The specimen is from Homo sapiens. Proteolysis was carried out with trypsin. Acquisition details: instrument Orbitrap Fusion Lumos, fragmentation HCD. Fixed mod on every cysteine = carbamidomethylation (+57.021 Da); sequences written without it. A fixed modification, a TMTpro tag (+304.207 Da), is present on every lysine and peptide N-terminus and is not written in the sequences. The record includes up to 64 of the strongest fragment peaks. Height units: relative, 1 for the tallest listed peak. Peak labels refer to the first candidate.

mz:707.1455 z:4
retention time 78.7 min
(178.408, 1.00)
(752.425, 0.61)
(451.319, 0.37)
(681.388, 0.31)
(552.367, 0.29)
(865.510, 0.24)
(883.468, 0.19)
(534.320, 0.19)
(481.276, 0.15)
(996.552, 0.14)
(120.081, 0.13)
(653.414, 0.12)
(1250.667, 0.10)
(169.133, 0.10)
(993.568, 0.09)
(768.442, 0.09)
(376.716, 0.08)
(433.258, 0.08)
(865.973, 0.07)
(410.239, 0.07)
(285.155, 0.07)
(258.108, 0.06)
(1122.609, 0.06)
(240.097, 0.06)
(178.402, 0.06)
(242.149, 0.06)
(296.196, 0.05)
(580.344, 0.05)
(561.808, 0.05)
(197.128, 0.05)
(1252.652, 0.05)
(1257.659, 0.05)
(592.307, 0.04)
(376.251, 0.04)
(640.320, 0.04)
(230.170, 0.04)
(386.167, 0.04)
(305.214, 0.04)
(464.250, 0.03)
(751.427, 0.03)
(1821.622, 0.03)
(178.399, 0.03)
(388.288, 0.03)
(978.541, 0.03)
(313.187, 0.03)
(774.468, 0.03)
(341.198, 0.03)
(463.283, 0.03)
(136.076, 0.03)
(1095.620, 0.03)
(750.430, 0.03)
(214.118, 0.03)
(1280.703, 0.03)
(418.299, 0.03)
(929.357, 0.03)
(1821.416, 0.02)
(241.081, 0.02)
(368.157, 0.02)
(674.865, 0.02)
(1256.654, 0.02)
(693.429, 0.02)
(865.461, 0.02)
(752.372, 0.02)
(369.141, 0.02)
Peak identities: 120.081: imm(F), 169.133: int PV-CO, 197.128: int PV, 214.118: int VN, 240.097: int QE-H2O, 242.149: int LQ, 258.108: int QE, 285.155: int VNA, 296.196: int PVV, 305.214: intact tag, 313.187: int ALQ, 368.157: int QEQ-H2O, 376.251: b1, 386.167: int QEQ, 410.239: int PVVN, 451.319: y1, 463.283: b2, 481.276: int PVVNA, 534.320: b3, 552.367: y2, 580.344: int PVVNAV, 653.414: y3, 681.388: b4, 750.430: y4-H2O, 752.425: b5, 768.442: y4, 865.461: y5-H2O, 865.510: b6, 883.468: y5, 978.541: y6-H2O, 993.568: b7, 996.552: y6, 1095.620: y7, 1122.609: b8, 1250.667: b9, 1280.703: y9
Match: ASAFALQEQPVVNAVIDDTTK (prob. 99%)
Modifications: only the fixed ones
Precursor error: +2.2 ppm
Share of listed intensity explained: 66%
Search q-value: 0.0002
Protein: Dihydrolipoyllysine-residue succinyltransferase component of 2-oxoglutarate dehydrogenase complex, mitochondrial (DLST, P36957)
Residues: 287-307
Organism: Homo sapiens
Precursor neutral mass: 2824.553 Da
Order taken from the database: P10-V12, N13-A14